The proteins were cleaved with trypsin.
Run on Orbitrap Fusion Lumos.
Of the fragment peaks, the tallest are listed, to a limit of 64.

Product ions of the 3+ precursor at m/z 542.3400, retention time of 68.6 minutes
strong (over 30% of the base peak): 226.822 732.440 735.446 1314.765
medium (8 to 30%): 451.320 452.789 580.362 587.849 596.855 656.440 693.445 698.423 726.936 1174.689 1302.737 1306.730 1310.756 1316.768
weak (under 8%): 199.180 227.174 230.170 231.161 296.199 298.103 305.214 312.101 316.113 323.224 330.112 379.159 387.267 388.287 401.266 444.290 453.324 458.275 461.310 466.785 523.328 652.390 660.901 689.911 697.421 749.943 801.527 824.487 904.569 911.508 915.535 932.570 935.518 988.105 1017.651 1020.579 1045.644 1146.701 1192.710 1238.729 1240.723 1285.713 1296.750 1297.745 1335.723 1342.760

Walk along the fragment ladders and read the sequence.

Given a precursor m/z of 542.3400 and a charge of 3+, the neutral mass equals 1623.998 Da.

Here is the y series, read from the C-terminus and starting from water plus a proton (19.018):
y1 451.320: +432.302 = K(+304.21)
y2 580.362: +129.042 = E
y3 693.445: +113.083 = L/I
y4 824.487: +131.042 = M
MH+ exceeds the last y ion by 800.52, corresponding to a gap, not read here

The b ions, taken from the N-terminus, build up from a proton (1.007):
b1 461.310: +460.303 = R with the terminal +304.21
b? 801.527: +340.217 = a gap, not read here
b? 932.570: +131.043 = M
b? 1045.644: +113.074 = L/I
b? 1174.689: +129.045 = E
From the end of the b ladder to the whole peptide (MH+, less water): 432.31 = K(+304.21)

Result: [+304.2071]-R{340.217}MLEK[+304.2071], incomplete where a mass is shown. L = Leu or Ile.

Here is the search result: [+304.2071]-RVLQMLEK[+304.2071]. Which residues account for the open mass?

The gap of 340.217 is VLQ, calculated 340.211.
Peptide mass: 1623.999 Da (calculated).

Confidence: secure, 99%
Assignments: b1 2+ 231.16, intact tag 305.21, b4 2+ 401.27, y1 451.32, b5-NH3 2+ 458.28, b1 461.31, b5 2+ 466.79, b6 2+ 523.33, y2 580.36, b7 2+ 587.85, b3-NH3 656.44, y3 693.45, b4 801.53, y4 824.49, a5 904.57, b5-NH3 915.54, b5 932.57, y5-NH3 935.52, a6 1017.65, b6 1045.64, a7 1146.70, b7 1174.69